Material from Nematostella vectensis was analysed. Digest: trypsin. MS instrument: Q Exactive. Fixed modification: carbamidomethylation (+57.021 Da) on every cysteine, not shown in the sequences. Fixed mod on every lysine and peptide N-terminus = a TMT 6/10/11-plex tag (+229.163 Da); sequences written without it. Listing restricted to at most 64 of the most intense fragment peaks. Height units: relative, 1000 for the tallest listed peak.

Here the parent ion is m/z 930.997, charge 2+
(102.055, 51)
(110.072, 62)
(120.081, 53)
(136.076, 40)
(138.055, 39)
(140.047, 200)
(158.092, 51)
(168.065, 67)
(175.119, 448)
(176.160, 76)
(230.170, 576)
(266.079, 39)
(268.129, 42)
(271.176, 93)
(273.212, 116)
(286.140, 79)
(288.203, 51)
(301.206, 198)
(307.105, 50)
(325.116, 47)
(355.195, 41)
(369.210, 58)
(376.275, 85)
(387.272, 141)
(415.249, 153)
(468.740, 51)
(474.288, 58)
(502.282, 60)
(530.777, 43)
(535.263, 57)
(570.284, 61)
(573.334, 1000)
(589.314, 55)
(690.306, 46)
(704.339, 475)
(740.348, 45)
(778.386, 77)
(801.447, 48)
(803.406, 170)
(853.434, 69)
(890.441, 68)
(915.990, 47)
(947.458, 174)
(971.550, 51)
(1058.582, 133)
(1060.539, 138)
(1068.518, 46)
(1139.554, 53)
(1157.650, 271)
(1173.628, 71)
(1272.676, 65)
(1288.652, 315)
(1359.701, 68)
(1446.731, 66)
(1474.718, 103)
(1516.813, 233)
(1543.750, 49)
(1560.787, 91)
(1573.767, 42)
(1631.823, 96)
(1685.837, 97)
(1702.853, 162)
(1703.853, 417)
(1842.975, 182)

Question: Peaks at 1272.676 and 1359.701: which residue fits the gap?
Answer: The peaks are 87.025 apart, matching serine (S) with residue mass 87.032.

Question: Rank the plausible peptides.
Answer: ANSSDVSGLLDGEVIR
Certainty: 99%

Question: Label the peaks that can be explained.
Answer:
175.12 → y1 +R
288.20 → y2 +I
387.27 → y3 +V
573.33 → y5 +GE
801.45 → y7 +LD
971.55 → y9 +GL
1058.58 → y10 +S
1157.65 → y11 +V
1272.68 → y12 +D
1359.70 → y13 +S
1446.73 → y14 +S
1560.79 → y15 +N
301.21 → b1 +A
415.25 → b2 +N
502.28 → b3 +S
589.31 → b4 +S
704.34 → b5 +D
803.41 → b6 +V
890.44 → b7 +S
947.46 → b8 +G
1060.54 → b9 +L
1173.63 → b10 +L
1288.65 → b11 +D
1474.72 → b13 +GE
1573.77 → b14 +V
158.09 → y1-NH3
271.18 → y2-NH3
1543.75 → y15-NH3
273.21 → a1
474.29 → a3
286.14 → internal LDG
102.06 → immonium E
230.17 → tag ion

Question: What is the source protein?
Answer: BTB domain-containing protein (NEMVEDRAFT_v1g110745, A7SAC2), residues 288 to 303.

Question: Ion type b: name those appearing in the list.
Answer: b1, b2, b3, b4, b5, b6, b7, b8, b9, b10, b11, b13 and b14.